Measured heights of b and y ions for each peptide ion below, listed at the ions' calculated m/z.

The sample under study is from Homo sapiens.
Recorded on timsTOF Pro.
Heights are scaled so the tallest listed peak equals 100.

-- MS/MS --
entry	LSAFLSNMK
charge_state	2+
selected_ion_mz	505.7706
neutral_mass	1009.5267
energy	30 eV
Ion m/z	Abund	assignment
392.1962	63.04	y3+
419.2289	48.36	b4+
479.2282	40.77	y4+
592.3123	55.42	y5+
619.3450	26.64	b6+
733.3879	27.71	b7+
739.3807	88.57	y6+
810.4178	42.38	y7+
897.4499	100.00	y8+

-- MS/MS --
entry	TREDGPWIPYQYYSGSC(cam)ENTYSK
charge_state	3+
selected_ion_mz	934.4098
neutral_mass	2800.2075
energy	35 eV
Ion m/z	Abund	assignment
421.6932	86.13	b7++
498.2558	27.10	y4+
502.2256	46.39	b4+
559.2471	70.46	b5+
566.7324	100.00	y10++
608.2933	55.42	b10++
612.2988	45.19	y5+
672.3226	39.16	b11++
729.7957	28.91	y12++
741.3414	63.87	y6+
753.8542	51.81	b12++
793.8250	81.35	y13++
835.3859	75.29	b13++
842.3792	65.04	b7+
878.9019	70.46	b14++
901.3720	71.68	y7+
923.8831	92.77	y15++
955.4632	66.85	b8+
980.4251	57.23	y16++
988.4041	26.51	y8+
1030.9440	75.93	b17++
1045.4255	55.42	y9+
1132.4575	42.77	y10+
1152.4867	73.49	b19++
1203.0106	61.43	b20++
1215.5793	18.68	b10+
1295.5209	36.13	y11+
1343.6379	17.47	b11+
1458.5842	28.32	y12+

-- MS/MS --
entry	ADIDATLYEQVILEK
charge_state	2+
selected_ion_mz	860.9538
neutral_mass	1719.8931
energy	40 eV
Ion m/z	Abund	assignment
187.0713	52.20	b2+
300.1554	42.92	b3+
389.2395	26.34	y3+
415.1823	100.00	b4+
486.2195	20.97	b5+
502.3235	94.63	y4+
587.2672	44.87	b6+
601.3920	27.81	y5+
700.3512	24.88	b7+
729.4505	29.27	y6+
858.4931	44.87	y7+
863.4146	31.23	b8+
1021.5565	60.50	y8+
1134.6405	39.01	y9+
1219.5841	25.37	b11+
1235.6882	76.56	y10+
1306.7253	4.88	y11+
1332.6682	21.95	b12+
1421.7522	26.83	y12+

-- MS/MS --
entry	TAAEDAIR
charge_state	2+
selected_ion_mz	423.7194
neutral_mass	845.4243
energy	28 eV
Ion m/z	Abund	assignment
288.2030	76.17	y2+
359.2401	53.08	y3+
373.1718	30.76	b4+
474.2671	83.06	y4+
603.3097	100.00	y5+
674.3468	87.70	y6+
745.3839	86.13	y7+

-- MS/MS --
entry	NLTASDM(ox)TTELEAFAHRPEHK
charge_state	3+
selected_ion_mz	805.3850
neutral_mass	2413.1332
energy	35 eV
Ion m/z	Abund	assignment
329.1819	57.13	b3+
400.2191	45.46	b4+
437.7357	72.71	y7++
510.2671	57.13	y4+
666.3682	91.55	y5+
749.3134	75.98	b7+
782.8970	79.88	y13++
803.4271	44.17	y6+
833.4208	67.53	y14++
874.4642	37.67	y7+
906.9385	59.08	y15++
964.4520	66.21	y16++
1007.9680	98.68	y17++
1043.4866	100.00	y18++
1092.5697	37.01	y9+
1094.0104	91.55	y19++
1221.6123	49.34	y10+

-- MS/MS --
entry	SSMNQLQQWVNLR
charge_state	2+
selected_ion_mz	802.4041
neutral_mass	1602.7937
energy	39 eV
Ion m/z	Abund	assignment
288.2030	79.54	y2+
402.2459	85.40	y3+
501.3144	32.84	y4+
548.2133	47.44	b5+
661.2974	46.70	b6+
687.3937	56.20	y5+
789.3560	54.74	b7+
815.4523	78.12	y6+
917.4146	70.07	b8+
943.5108	100.00	y7+
1056.5948	56.20	y8+
1103.4939	64.94	b9+
1184.6534	37.96	y9+
1202.5623	28.47	b10+
1298.6964	32.84	y10+

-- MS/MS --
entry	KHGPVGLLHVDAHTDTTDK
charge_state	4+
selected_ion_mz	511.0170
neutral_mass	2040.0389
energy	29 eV
Ion m/z	Abund	assignment
363.1874	56.20	y3+
409.1880	33.33	y7++
420.2354	33.74	b4+
464.2351	53.42	y4+
551.7542	56.64	y10++
576.3253	100.00	b6+
579.2620	36.55	y5+
620.2836	53.81	y11++
680.3098	26.10	y6+
689.4093	39.36	b7+
761.8784	55.03	y14++
789.4128	26.10	b15++
802.4934	16.47	b8+
888.4498	40.97	y17++
890.4604	20.08	b17++
1003.4327	32.93	y9+
1522.7496	3.61	y14+

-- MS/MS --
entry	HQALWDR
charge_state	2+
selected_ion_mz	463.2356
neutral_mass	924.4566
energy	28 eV
Ion m/z	Abund	assignment
266.1248	100.00	b2+
450.2459	59.47	b4+
589.3093	43.04	y4+
636.3253	58.25	b5+
660.3464	96.19	y5+
751.3522	67.72	b6+
788.4050	67.72	y6+

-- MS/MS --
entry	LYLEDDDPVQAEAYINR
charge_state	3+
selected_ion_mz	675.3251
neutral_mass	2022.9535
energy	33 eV
Ion m/z	Abund	assignment
402.2459	94.97	y3+
565.3093	100.00	y4+
636.3464	33.33	y5+
749.3352	64.65	b6+
765.3890	46.46	y6+
836.4261	50.49	y7+
864.3622	91.94	b7+
961.4149	62.65	b8+
964.4847	67.68	y8+
1160.6058	45.46	y10+

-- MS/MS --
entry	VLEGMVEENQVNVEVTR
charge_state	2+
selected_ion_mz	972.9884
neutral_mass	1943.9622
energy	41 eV
Ion m/z	Abund	assignment
213.1598	64.55	b2+
276.1666	72.56	y2+
342.2024	59.42	b3+
375.2350	90.28	y3+
504.2776	100.00	y4+
530.2643	37.13	b5+
603.3461	39.43	y5+
629.3327	32.57	b6+
717.3890	96.58	y6+
758.3753	37.72	b7+
816.4574	69.14	y7+
887.4179	36.57	b8+
944.5160	30.86	y8+
1001.4608	6.85	b9+
1058.5588	45.14	y9+
1129.5194	12.00	b10+
1187.6014	62.84	y10+
1228.5878	61.13	b11+
1316.6440	38.87	y11+
1342.6307	38.87	b12+
1415.7125	25.71	y12+
1441.6991	32.57	b13+

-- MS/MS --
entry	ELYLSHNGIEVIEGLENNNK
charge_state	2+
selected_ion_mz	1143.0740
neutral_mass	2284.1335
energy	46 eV
Ion m/z	Abund	assignment
489.2416	88.87	y4+
788.3897	82.81	y7+
1030.5164	92.92	y9+
1156.5634	100.00	b10+
1255.6317	66.65	b11+
1258.6273	21.22	y11+
1368.7158	40.41	b12+
1428.7329	63.62	y13+

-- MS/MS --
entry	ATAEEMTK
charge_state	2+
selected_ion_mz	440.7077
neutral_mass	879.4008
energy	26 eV
Ion m/z	Abund	assignment
248.1605	100.00	y2+
508.2436	31.88	y4+
637.2861	84.47	y5+
708.3232	63.77	y6+
809.3710	37.06	y7+

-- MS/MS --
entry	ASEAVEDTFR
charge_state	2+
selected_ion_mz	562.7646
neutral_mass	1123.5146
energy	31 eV
Ion m/z	Abund	assignment
359.1561	32.32	b4+
423.2350	46.95	y3+
538.2620	56.69	y4+
667.3046	100.00	y5+
766.3730	15.86	y6+
837.4101	37.21	y7+
966.4527	26.22	y8+
1053.4847	34.16	y9+

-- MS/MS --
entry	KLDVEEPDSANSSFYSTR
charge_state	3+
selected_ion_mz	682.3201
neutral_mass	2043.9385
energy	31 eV
Ion m/z	Abund	assignment
337.1689	66.85	y5++
363.1987	37.96	y3+
456.2816	59.03	b4+
507.2429	55.42	b9++
526.2620	100.00	y4+
560.2569	80.71	y10++
585.3243	46.39	b5+
666.2968	31.93	y12++
673.3304	44.58	y5+
714.3668	45.19	b6+
760.3492	51.81	b14++
760.3624	55.42	y6+
847.3945	42.16	y7+
926.4465	45.19	b8+
961.4374	73.49	y8+
1013.4786	27.10	b9+
1032.4745	62.06	y9+
1119.5065	15.06	y10+